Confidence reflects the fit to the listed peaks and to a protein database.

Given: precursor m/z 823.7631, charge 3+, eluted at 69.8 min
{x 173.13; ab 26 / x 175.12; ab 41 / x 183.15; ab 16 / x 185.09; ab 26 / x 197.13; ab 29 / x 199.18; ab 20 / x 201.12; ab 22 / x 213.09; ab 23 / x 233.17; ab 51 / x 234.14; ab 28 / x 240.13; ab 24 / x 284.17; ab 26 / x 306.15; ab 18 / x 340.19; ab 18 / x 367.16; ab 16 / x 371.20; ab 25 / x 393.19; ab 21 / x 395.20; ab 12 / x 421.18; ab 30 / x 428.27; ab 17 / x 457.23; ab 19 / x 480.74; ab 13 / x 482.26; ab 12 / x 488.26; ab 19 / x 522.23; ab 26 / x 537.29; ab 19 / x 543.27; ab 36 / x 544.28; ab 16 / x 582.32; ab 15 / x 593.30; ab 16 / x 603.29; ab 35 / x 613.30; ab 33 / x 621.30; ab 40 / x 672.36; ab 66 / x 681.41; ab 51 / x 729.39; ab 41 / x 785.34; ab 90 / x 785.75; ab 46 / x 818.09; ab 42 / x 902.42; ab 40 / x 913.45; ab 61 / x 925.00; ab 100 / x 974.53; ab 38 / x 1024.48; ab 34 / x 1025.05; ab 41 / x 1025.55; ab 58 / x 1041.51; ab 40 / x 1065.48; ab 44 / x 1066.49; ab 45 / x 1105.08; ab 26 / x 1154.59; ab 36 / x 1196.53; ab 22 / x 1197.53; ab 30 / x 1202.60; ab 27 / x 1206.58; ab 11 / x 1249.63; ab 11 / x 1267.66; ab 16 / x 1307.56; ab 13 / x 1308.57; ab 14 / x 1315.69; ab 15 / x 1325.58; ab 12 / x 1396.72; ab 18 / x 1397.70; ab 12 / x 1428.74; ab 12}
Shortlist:
* DPAHTVPELIELLQKGDGNAHSK (confidence 99%)
PTMs: none
Precursor mass error: +0.6 ppm
Share of listed intensity explained: 60%
Cleavages seen: 15 of 22
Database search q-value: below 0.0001
From protein: Pumilio homolog 3 (Pum3, Q8BKS9)
Taxon: Mus musculus
Neutral mass: 2468.267 Da
Peak identities:
173.13  internal-TV-CO
185.09  a2
197.13  internal-VP
201.12  internal-TV
213.09  b2
234.14  y2
306.15  internal-PAH
340.19  internal-PEL
371.20  y3
393.19  y8++
421.18  b4
457.23  y9++
480.74  b9++
522.23  b5
537.29  b10++
582.32  internal-PELIE
593.30  a6
603.29  b6-H2O
613.30  y6
621.30  b6
729.39  y20+++
785.34  y8
818.09  prec-NH3+++
913.45  y9
925.00  y17++
974.53  y18++
1024.48  y10-NH3
1025.05  y19++
1025.55  y19++ iso1
1041.51  y10
1154.59  y11
1202.60  b11
1267.66  y12
1315.69  b12
1396.72  y13
Likely also present: QLKEQQEMQQMYDMIMQHK, 3+, precursor 823.04. Ions: y2 284.17, y4 543.27, y7 902.42, y8 1065.48, y9 1196.53

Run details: Taxon: Mus musculus. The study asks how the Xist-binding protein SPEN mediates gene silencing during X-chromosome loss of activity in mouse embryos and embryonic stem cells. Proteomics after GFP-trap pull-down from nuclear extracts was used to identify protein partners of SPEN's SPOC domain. The sample: material: nuclear extract; extract: GFP-trap immunoprecipitate. For digestion, trypsin was used. These are HCD spectra acquired on Q Exactive HF-X.